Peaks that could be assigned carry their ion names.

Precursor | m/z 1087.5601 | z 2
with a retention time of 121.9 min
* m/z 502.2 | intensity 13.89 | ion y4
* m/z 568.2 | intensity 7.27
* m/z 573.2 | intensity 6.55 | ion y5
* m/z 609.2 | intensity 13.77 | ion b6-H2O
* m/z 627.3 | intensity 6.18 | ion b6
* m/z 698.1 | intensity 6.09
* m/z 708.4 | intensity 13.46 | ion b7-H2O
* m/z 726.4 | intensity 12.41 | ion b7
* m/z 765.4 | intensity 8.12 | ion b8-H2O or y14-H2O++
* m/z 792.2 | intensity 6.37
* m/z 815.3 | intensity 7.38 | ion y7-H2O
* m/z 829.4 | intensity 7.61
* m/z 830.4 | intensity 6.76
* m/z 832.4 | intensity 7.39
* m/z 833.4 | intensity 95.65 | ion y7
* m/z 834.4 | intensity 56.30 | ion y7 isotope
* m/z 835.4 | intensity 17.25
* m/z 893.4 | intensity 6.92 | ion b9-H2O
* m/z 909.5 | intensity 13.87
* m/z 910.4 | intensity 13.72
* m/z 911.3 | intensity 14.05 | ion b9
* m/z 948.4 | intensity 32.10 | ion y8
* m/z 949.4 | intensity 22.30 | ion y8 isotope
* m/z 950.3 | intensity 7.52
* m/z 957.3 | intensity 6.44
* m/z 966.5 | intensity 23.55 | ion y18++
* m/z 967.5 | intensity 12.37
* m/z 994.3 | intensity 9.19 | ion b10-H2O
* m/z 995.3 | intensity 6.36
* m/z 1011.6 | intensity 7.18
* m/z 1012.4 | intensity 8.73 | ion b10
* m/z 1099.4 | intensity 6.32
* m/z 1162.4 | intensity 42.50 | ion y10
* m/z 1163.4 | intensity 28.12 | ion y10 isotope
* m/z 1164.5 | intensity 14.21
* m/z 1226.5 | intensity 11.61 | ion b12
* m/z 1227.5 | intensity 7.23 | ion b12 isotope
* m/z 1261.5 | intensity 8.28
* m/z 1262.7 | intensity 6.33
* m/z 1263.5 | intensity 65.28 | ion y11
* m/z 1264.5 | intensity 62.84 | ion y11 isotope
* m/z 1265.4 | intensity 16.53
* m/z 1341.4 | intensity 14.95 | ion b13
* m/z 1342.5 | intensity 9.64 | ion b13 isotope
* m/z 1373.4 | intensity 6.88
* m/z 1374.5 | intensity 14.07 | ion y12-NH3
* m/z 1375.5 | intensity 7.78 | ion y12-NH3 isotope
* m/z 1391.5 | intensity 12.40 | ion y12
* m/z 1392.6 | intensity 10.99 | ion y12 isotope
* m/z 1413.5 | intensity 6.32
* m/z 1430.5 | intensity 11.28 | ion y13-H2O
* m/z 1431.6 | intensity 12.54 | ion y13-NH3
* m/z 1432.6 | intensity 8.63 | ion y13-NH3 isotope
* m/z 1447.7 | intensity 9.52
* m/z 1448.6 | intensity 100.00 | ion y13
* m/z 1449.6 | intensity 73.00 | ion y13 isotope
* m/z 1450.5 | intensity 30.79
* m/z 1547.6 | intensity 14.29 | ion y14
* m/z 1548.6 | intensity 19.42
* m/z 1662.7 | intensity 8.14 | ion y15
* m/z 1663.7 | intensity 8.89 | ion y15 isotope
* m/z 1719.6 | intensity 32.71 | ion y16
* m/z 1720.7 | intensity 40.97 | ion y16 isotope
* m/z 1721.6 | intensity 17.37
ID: EILVGDVGQTVDDPYATFVK(+8.01)
ID confidence: secure
Backbone bonds with an ion: 12 of 19

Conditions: The material is from Homo sapiens. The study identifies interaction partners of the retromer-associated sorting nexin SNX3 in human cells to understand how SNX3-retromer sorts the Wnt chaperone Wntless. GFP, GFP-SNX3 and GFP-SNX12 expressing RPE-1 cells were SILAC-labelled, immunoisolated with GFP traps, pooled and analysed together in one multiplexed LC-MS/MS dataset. Proteolysis was carried out with trypsin. Setup: LTQ Orbitrap Velos, CID. Expect fragment mass errors of up to 0.5 m/z.